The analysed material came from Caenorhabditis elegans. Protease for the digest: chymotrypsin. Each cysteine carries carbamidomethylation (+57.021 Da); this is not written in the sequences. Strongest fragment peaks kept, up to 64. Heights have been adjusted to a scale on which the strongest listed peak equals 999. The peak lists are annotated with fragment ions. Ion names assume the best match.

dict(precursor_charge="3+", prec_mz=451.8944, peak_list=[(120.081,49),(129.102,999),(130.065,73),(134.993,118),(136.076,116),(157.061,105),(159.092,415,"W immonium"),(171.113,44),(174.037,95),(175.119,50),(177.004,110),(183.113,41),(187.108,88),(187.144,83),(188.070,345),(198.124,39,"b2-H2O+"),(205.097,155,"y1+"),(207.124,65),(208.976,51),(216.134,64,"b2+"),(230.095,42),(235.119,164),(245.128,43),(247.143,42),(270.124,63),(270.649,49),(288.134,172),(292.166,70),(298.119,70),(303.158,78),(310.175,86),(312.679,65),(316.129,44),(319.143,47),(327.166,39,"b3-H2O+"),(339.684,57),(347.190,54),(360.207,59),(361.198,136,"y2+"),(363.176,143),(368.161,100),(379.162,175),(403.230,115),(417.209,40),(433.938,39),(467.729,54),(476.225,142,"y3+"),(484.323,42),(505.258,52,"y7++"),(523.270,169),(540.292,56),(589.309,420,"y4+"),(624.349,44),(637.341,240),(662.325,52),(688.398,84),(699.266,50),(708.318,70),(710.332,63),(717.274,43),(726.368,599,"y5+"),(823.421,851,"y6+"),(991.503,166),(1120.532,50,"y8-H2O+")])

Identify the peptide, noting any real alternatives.
SKEWPHIDRW
Reliability: near certain
Runners-up: none